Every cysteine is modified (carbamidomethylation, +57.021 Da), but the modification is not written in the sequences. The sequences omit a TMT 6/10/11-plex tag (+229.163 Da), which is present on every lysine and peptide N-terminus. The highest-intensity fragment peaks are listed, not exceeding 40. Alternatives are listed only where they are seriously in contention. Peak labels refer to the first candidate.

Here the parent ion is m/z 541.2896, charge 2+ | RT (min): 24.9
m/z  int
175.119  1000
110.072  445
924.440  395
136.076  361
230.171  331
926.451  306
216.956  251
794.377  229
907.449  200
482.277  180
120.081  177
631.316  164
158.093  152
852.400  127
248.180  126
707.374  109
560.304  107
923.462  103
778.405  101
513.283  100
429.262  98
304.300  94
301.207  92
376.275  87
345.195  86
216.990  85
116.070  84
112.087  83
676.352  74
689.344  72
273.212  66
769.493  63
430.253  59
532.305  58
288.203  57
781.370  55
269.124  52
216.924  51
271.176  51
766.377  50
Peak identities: y(1) +R at 175.119 | y(6) at 781.370 | b(1) +A at 301.207 | b(2) +Q at 429.262 | b(3) +M at 560.304 | b(4) +F at 707.374 | b(5) +A at 778.405 | b(6) +E at 907.449 | y(1)-NH3 at 158.093 | a(1) at 273.212 | a(3) at 532.305 | imm. R-NH3 at 112.087 | imm. F at 120.081 | intact tag at 230.171
Sequences that fit:
* AQMFAER - 0.98
Molecular formula: C44[13C]4H77N12[15N]O13S
Calculated mass: 1080.5589 Da
Mass error: +5.3 ppm
Matched intensity: 41%
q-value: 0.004
Protein's organism: Rattus norvegicus
Neutral mass: 1080.565 Da
Stretches of unproven order: none

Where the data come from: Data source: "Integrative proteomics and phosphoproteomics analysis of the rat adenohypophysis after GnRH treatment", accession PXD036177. Sample origin: Rattus norvegicus. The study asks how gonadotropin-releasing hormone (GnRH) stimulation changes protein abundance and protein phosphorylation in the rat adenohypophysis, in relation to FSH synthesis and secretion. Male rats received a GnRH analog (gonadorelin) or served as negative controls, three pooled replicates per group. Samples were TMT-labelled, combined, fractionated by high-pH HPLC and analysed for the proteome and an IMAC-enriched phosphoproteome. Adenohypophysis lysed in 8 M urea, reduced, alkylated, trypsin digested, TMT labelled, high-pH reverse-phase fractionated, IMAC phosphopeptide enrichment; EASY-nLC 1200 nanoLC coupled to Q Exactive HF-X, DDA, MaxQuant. The sample: material: adenohypophysis; multiplexed conditions: negative control and GnRH (gonadorelin) treated. Proteins were digested with trypsin. Peptides were fragmented with HCD.